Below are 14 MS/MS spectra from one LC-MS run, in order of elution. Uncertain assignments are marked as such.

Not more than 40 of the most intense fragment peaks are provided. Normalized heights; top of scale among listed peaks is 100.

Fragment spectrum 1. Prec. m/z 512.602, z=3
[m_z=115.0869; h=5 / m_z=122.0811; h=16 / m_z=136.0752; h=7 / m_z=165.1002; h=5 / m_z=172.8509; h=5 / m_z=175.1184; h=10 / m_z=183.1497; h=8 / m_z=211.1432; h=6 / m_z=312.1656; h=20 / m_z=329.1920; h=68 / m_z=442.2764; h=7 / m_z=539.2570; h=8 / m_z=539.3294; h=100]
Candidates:
1. VPSK[GG]NQNDPLPGR | 0.90
PTMs: a diglycine remnant of ubiquitin on K4
Source protein: Cold shock domain-containing protein E1 (CSDE1, O75534)
Position in protein: 274-286
Order not fixed by the main ion series: V1-D8, P11-G12
Matched peaks:
y3^2: 165.1002
y1: 175.1184
internal PL-28: 183.1497
internal PL: 211.1432
y3-17: 312.1656
y3: 329.1920
y4: 442.2764
y5: 539.3294

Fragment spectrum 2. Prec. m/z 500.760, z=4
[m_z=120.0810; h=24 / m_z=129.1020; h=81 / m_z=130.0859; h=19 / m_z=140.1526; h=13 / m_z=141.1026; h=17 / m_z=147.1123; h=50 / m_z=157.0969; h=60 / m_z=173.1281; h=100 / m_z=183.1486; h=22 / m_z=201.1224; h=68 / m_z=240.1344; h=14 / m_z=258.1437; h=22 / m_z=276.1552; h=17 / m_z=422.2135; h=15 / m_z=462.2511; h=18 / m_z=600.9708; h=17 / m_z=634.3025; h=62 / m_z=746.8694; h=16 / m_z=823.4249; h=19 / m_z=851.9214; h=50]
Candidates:
1. ISPPIKEEETK[GG]GDSVEK | 0.55
2. ISPPIK[GG]EEETKGDSVEK | 0.35
Source protein: Zinc finger CCCH domain-containing protein 14 (ZC3H14, Q6PJT7)
Position in protein: 408-424
Matched peaks (first sequence):
y1-18: 129.1020
y1-17: 130.0859
y1: 147.1123
a2: 173.1281
b2: 201.1224
y2-18: 258.1437
y2: 276.1552
y4: 462.2511
y6: 634.3025
y12^2: 746.8694
y14^2: 851.9214

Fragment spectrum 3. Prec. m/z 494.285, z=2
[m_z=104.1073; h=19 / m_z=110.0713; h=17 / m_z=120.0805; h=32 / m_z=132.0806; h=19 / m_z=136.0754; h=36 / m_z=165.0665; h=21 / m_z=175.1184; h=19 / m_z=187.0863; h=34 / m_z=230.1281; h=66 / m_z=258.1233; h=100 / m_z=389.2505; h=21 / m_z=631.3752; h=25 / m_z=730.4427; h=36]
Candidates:
1. AWVLEK[GG]K | 0.80
2. AWVLEKK[GG] | 0.15
Source protein: 18S rRNA (guanine-N(7))-methyltransferase (BUD23, O43709)
Position in protein: 250-256
Matched peaks (first sequence):
a2: 230.1281
b2: 258.1233
y2: 389.2505
y4: 631.3752
y5: 730.4427

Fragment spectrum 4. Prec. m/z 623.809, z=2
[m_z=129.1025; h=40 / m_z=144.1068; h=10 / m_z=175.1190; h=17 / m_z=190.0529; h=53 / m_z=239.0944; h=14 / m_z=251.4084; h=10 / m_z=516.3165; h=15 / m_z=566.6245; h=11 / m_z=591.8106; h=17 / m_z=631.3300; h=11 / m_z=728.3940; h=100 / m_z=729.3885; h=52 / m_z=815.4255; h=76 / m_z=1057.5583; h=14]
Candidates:
1. [Acetyl]-M[Oxidation]K[GG]SPDEVLR | 0.99
PTMs: acetylation on the N-terminus, oxidation on M1 and a diglycine remnant of ubiquitin on K2
Source protein: Pleckstrin homology-like domain family A member 2 (PHLDA2, Q53GA4)
Position in protein: 1-9
Order not fixed by the main ion series: P4-D5, E6-L8
Matched peaks:
y1: 175.1190
b1: 190.0529
y4: 516.3165
p-64^2: 591.8106
y6: 728.3940
y7: 815.4255
y8: 1057.5583

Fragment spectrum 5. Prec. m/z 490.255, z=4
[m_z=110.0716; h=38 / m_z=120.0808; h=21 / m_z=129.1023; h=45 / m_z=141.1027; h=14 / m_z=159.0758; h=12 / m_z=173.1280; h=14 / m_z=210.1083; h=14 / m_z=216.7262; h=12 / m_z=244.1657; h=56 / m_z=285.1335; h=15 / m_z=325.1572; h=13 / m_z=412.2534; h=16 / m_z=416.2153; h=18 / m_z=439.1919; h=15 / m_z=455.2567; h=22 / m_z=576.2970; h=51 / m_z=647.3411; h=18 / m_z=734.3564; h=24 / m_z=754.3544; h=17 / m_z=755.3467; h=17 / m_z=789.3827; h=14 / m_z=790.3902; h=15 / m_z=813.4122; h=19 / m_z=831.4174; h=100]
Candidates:
1. ISDVHFSVK[GG]PSASASSPK | 0.90
PTMs: a diglycine remnant of ubiquitin on K9
Source protein: Chromobox protein homolog 6 (CBX6, O95503)
Position in protein: 92-109
Order not fixed by the main ion series: I1-K9, S13-S16, P17-K18
Matched peaks:
immonium H: 110.0716
immonium F: 120.0808
y1-18: 129.1023
internal SA: 159.0758
a2: 173.1280
y2: 244.1657
internal HF: 285.1335
y9^2: 416.2153
internal SDVH: 439.1919
y6: 576.2970
y7: 647.3411
y8: 734.3564
y9-18: 813.4122
y9: 831.4174

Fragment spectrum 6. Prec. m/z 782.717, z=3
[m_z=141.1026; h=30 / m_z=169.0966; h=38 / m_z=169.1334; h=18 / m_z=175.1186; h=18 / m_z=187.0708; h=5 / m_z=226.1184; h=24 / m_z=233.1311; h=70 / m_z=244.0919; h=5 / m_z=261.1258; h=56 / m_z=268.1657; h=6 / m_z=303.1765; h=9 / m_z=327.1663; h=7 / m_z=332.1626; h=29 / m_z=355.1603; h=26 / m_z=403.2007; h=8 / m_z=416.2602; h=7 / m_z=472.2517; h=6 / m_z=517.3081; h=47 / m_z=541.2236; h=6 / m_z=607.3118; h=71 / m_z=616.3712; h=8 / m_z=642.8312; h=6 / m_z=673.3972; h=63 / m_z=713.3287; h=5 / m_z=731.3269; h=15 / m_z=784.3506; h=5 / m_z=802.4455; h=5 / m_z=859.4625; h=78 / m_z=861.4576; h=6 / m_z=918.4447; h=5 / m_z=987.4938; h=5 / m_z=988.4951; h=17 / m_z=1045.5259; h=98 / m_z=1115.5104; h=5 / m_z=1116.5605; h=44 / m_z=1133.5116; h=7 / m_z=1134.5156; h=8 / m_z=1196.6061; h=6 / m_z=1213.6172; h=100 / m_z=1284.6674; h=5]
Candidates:
1. M[Oxidation]LAAK[GG]SADGSAPAGEGEGVTLQR | 0.99
PTMs: oxidation on M1 and a diglycine remnant of ubiquitin on K5
Source protein: Large neutral amino acids transporter small subunit 1 (SLC7A5, Q01650)
Position in protein: 26-48
Order not fixed by the main ion series: M1-L2, K5-S10
Matched peaks:
internal AP-28: 141.1026
internal AP: 169.0966
y1: 175.1186
internal AD: 187.0708
internal PAG: 226.1184
a2: 233.1311
internal ADG: 244.0919
b2: 261.1258
b3-64: 268.1657
y2: 303.1765
internal SAPA: 327.1663
b3: 332.1626
internal PAGE: 355.1603
b4: 403.2007
y3: 416.2602
internal AAK[GG]S: 472.2517
y4: 517.3081
internal PAGEGE: 541.2236
y12^2: 607.3118
y5: 616.3712
y13^2: 642.8312
y6: 673.3972
y7: 802.4455
y8: 859.4625
y9: 988.4951
y10: 1045.5259
b11-18: 1115.5104
y11: 1116.5605
b11: 1133.5116
b11 isotope: 1134.5156
y12: 1213.6172

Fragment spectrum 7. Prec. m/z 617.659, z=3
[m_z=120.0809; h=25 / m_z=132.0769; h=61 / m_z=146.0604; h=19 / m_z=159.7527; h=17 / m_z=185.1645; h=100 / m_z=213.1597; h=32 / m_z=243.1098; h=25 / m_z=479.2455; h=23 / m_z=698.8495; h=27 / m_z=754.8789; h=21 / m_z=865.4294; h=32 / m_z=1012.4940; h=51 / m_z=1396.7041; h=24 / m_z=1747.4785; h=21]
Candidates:
1. IVNQPSSLFGSK[GG]SASSK | 0.90
PTMs: a diglycine remnant of ubiquitin on K12
Source protein: E3 ubiquitin-protein ligase HUWE1 (HUWE1, Q7Z6Z7)
Position in protein: 2256-2272
Order not fixed by the main ion series: I1-V2, N3-Q4, P5-L8, G10-K12, S13-K17
Matched peaks:
immonium F: 120.0809
a2: 185.1645
b2: 213.1597
internal NQ: 243.1098
y5: 479.2455
y13^2: 698.8495
y8: 865.4294
y9: 1012.4940
y13: 1396.7041

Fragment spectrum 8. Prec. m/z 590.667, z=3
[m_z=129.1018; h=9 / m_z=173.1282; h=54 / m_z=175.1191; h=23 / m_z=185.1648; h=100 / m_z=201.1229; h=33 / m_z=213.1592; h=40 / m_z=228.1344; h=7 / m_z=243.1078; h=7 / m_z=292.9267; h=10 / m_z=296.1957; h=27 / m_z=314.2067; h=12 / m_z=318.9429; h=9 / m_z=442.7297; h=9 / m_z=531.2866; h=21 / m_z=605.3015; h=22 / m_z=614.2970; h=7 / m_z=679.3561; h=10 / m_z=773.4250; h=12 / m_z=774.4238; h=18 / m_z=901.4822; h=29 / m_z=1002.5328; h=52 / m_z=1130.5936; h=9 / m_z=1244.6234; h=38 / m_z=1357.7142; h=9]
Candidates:
1. VLTVINQTQK[GG]ENLR | 0.99
PTMs: a diglycine remnant of ubiquitin on K10
Source protein: Large ribosomal subunit protein uL29 (RPL35, P42766)
Position in protein: 57-70
Order not fixed by the main ion series: V1-L2, E11-L13
Matched peaks:
internal TV-28: 173.1282
y1: 175.1191
a2: 185.1648
internal TV: 201.1229
b2: 213.1592
internal IN: 228.1344
internal NQ: 243.1078
b3-18: 296.1957
b3: 314.2067
y6-17^2: 442.7297
y4: 531.2866
y10^2: 679.3561
y5: 773.4250
y6: 901.4822
y7: 1002.5328
y8: 1130.5936
y9: 1244.6234
y10: 1357.7142

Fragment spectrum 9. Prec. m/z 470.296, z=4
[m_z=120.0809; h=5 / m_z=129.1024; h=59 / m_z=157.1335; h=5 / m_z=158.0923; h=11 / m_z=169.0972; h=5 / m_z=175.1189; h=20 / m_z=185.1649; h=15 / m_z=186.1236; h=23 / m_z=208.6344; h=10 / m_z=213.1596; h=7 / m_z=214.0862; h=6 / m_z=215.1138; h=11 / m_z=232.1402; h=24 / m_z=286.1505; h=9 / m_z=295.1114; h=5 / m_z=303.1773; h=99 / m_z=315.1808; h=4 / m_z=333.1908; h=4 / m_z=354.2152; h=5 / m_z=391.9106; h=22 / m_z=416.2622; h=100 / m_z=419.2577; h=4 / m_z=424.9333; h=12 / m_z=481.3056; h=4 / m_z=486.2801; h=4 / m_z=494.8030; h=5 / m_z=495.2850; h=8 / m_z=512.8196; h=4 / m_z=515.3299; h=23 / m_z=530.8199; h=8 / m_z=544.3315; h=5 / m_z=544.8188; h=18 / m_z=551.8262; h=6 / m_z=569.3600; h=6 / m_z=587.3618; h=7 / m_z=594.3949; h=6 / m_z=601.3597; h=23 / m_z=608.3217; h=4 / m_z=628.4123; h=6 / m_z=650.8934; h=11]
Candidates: unassigned

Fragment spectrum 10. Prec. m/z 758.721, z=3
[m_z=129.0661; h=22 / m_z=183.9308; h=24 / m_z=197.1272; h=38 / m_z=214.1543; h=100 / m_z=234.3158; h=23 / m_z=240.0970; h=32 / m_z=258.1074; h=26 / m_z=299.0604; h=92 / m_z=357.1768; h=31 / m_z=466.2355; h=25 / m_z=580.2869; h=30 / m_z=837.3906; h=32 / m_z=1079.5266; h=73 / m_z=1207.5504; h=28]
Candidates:
1. QLVEQVEQIQK[GG]EQNYQR | 0.90
PTMs: a diglycine remnant of ubiquitin on K11
Source protein: Transmembrane emp24 domain-containing protein 9 (TMED9, Q9BVK6)
Position in protein: 170-186
Order not fixed by the main ion series: Q1-Q10, E12-Q13, Y15-R17
Matched peaks:
a2: 214.1543
internal EQ-18: 240.0970
internal EQ: 258.1074
internal VEQ: 357.1768
y3: 466.2355
y4: 580.2869
y6: 837.3906
y7: 1079.5266

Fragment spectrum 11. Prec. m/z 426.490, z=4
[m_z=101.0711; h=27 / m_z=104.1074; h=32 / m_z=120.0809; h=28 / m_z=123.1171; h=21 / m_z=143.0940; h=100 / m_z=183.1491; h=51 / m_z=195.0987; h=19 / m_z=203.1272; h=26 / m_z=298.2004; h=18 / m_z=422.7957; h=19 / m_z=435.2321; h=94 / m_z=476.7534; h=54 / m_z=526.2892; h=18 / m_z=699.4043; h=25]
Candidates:
1. GAPLAK[GG]VVFRDPYR | 0.60
2. other | 0.40
Matched peaks:
a2: 101.0711
immonium F: 120.0809
y3: 435.2321
y7^2: 476.7534
y8^2: 526.2892

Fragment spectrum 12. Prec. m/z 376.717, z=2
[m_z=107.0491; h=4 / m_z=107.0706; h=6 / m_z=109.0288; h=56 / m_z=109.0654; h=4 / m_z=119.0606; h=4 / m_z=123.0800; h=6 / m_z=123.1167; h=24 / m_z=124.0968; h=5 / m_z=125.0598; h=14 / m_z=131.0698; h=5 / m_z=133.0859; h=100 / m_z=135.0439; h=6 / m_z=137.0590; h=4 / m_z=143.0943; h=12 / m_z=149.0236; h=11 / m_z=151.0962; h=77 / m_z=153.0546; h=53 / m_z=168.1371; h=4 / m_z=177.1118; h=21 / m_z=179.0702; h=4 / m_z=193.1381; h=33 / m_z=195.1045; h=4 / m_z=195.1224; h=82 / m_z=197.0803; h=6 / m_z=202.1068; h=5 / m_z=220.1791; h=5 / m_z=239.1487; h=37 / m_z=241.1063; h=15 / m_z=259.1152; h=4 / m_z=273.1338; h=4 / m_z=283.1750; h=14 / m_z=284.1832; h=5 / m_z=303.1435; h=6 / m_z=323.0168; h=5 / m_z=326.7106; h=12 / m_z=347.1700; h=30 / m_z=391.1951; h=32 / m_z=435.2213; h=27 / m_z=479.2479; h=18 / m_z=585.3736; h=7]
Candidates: unidentified

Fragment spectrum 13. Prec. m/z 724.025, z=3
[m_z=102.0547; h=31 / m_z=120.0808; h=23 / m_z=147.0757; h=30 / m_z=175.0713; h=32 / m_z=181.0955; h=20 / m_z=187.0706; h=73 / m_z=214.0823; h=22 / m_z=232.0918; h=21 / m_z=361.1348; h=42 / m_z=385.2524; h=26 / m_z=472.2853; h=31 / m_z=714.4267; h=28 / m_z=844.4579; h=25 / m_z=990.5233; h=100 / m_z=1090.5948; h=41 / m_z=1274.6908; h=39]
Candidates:
1. SSGEIVYC[Carbamidomethyl]GQVFEK[GG]SPLR | 0.90
PTMs: carbamidomethylation on C8 and a diglycine remnant of ubiquitin on K14
Source protein: Large ribosomal subunit protein eL20 (RPL18A, Q02543)
Position in protein: 57-74
Order not fixed by the main ion series: I5-C8, G9-V11, F12-E13, P16-R18
Matched peaks:
immonium E: 102.0547
immonium F: 120.0808
a2: 147.0757
b2: 175.0713
internal GE: 187.0706
b3-18: 214.0823
b3: 232.0918
b4: 361.1348
y3: 385.2524
y4: 472.2853
y5: 714.4267
y7: 990.5233
y10: 1274.6908

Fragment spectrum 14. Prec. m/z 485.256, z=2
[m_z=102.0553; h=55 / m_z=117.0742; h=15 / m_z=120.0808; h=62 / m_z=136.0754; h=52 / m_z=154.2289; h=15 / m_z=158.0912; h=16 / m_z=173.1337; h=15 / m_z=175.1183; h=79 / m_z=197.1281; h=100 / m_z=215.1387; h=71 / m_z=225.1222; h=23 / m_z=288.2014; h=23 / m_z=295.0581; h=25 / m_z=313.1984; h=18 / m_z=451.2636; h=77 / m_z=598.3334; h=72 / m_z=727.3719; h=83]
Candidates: no peptide assigned

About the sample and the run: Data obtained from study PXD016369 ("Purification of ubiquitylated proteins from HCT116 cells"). This sample is of Homo sapiens origin. The study asks which proteins become ubiquitylated when human colon carcinoma cells are exposed to hyperosmotic stress. HCT116 cells were treated with 0.2 M sucrose for 0, 15 or 30 min in two biological replicate experiments, and di-Gly (ubiquitin remnant) peptides were profiled label-free. Experimental condition: strain: HCT116; material: cells; health: colon carcinoma; treatment: untreated; dose: 0 M; time: 0 min; extract: di-Gly peptide enrichment of TUBE-captured ubiquitylated proteins. Digestion enzyme: trypsin. Instrument of acquisition: Q Exactive.